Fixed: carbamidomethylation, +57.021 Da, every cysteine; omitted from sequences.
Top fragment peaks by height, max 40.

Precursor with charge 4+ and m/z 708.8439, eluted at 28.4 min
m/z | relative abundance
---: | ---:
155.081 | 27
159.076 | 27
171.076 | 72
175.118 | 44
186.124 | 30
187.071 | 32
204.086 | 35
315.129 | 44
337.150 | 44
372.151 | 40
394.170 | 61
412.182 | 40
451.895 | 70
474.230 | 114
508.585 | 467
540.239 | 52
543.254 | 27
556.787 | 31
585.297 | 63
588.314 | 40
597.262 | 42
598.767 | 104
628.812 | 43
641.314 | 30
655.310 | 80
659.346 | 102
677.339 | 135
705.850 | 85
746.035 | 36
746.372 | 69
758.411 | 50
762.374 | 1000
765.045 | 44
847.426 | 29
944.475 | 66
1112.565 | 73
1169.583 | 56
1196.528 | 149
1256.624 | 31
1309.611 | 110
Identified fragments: 175.118 -> y1; 705.850 -> y13++; 1309.611 -> b12; 655.310 -> b12++; 762.374 -> b14++; 944.475 -> y17-H2O++; 171.076 -> b2-CH4SO; 597.262 -> b11-NH3++; 159.076 -> int. SA
Possible sequences:
1. M[+15.9949]SAGQALDHPWVITMAAGSSM[+15.9949]KNLQR	35%
2. M[+15.9949]SAGQALDHPWVITM[+15.9949]AAGSSMKNLQR	25%
3. something unlisted	40%
Neutral mass: 2831.346 Da

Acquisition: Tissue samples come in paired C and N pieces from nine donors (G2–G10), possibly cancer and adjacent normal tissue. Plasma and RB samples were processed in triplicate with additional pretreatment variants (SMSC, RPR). The protein sample was treated with trypsin for digestion. The method of fragmentation was HCD.